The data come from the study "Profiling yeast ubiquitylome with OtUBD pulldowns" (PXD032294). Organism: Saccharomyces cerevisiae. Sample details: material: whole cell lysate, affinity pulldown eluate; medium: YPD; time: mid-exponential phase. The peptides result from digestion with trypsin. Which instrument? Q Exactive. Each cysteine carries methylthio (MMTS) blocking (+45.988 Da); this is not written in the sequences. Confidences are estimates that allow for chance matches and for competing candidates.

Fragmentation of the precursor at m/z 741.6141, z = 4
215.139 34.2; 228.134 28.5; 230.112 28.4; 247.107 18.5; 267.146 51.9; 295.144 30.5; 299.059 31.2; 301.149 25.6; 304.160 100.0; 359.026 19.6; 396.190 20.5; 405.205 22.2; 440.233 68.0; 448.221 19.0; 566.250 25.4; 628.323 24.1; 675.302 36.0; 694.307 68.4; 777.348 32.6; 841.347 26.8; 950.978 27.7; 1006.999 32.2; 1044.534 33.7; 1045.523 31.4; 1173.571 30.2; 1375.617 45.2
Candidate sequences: {"TQAFMDQLQEENNIRPIFIAANDER": "probable"}
Elemental formula: C127H199N37O43S; Calculated monoisotopic mass: 2962.4243 Da; Bond coverage: 6 of 24
Assigned peaks: b(2) at 230.112 | b(3) at 301.149 | y(2) at 304.160 | b(4) at 448.221 | y(6) at 675.302 | y(16)²⁺ at 950.978